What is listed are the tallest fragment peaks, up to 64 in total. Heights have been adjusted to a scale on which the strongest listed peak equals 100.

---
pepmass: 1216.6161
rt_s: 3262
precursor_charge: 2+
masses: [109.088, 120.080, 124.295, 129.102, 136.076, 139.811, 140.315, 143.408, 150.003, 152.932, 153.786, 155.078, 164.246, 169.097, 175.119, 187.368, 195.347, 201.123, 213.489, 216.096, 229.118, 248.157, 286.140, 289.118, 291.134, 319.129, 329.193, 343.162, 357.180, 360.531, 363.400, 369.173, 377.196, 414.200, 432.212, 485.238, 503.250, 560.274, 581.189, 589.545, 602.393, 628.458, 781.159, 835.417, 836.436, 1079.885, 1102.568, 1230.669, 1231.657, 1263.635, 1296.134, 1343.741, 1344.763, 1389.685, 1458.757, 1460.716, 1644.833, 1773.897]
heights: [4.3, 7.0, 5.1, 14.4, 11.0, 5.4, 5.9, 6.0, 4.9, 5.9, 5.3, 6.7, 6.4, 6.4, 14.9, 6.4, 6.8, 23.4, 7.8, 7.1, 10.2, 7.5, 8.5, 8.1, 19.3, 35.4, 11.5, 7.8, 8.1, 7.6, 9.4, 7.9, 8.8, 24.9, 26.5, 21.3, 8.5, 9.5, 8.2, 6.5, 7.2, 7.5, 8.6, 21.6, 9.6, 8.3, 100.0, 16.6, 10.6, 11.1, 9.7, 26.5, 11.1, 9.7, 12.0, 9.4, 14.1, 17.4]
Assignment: [+26.0157]-EYLAGVEWDIKPGITVSMGGQR
Chance of being right: 85%
Modifications: an acetaldehyde adduct on the N-terminus; Monoisotopic mass: 2431.2206 Da; Precursor mass error: -1.2 ppm; Matched intensity: 58%; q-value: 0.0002; Stretches of unproven order: E1-Y2, P12-I14, T15-Q21
Annotation: [(175.119, "y1"), (835.417, "y8"), (1102.568, "y11"), (1230.669, "y12"), (1343.741, "y13"), (1458.757, "y14"), (1644.833, "y15"), (1773.897, "y16"), (319.129, "b2"), (432.212, "b3"), (503.250, "b4"), (560.274, "b5"), (414.200, "b3-H2O"), (485.238, "b4-H2O"), (291.134, "a2"), (201.123, "TV internal"), (229.118, "VE internal"), (286.140, "GVE internal"), (136.076, "Y immonium")]

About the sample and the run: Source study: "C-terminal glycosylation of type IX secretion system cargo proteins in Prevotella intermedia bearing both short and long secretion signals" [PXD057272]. Sample species: Prevotella intermedia ATCC 25611 = DSM 20706. Sample details: strain: ATCC 25611; medium: brain-heart infusion and tryptic soy broth with hemin, vitamin K and cysteine; time: 24 h growth. Proteolysis was carried out with trypsin. For these measurements the instrument was Orbitrap Fusion Lumos.